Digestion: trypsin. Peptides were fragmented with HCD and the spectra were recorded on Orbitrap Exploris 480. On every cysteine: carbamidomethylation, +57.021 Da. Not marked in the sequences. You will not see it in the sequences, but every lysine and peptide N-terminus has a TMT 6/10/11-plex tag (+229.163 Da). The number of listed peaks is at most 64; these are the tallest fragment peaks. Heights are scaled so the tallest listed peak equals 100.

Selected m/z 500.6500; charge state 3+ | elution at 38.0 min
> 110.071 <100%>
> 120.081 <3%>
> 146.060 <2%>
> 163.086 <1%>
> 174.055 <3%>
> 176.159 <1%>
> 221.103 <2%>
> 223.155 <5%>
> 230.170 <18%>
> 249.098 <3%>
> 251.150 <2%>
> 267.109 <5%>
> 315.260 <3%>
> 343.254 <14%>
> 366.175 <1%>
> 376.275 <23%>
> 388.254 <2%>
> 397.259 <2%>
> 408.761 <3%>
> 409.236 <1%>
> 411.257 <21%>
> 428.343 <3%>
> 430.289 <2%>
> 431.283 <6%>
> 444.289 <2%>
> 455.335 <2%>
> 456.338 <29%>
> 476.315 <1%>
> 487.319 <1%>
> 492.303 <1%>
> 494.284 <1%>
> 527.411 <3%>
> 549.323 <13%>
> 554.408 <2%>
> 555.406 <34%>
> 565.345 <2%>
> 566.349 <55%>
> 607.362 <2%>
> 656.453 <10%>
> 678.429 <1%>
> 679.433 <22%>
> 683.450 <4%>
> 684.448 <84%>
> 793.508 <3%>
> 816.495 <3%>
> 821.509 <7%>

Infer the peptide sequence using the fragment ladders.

Precursor m/z 500.6500 at 3+ works out to 1498.928 Da neutral mass.

We read the y series from the C-terminus, starting from water plus a proton (19.018):
y1 376.275: +357.257 = K(+229.16)
y2 566.349: +190.074 = W(+3.99)
y3 679.433: +113.084 = L/I
y4 816.495: +137.062 = H
What is left from the last y ion to MH+: 683.44 = residues not identified by this step

b series, read from the N-terminus, starting from a proton (1.007):
b1 343.254: +342.247 = L/I with the terminal +229.16
b2 456.338: +113.084 = L/I
b3 555.406: +99.068 = V
b4 684.448: +129.042 = E
b5 821.509: +137.061 = H
How far from the last b ion to MH+ minus water? 660.42 = residues not identified by this step

The spectrum matches LLVEHIW[+3.9949]K, whose calculated mass is 1498.928 Da. Note that the steps do not separate L from I.

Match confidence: 90%
Peak assignments:
m/z 376.275: y1
m/z 566.349: y2
m/z 679.433: y3
m/z 816.495: y4
m/z 343.254: b1
m/z 456.338: b2
m/z 555.406: b3
m/z 684.448: b4
m/z 821.509: b5
m/z 411.257: b5^2
m/z 549.323: y2-NH3
m/z 315.260: a1
m/z 428.343: a2
m/z 527.411: a3
m/z 656.453: a4
m/z 793.508: a5
m/z 223.155: internal HI-CO
m/z 249.098: internal EH-H2O
m/z 251.150: internal HI
m/z 267.109: internal EH
m/z 366.175: internal VEH
m/z 110.071: imm H
m/z 230.170: whole tag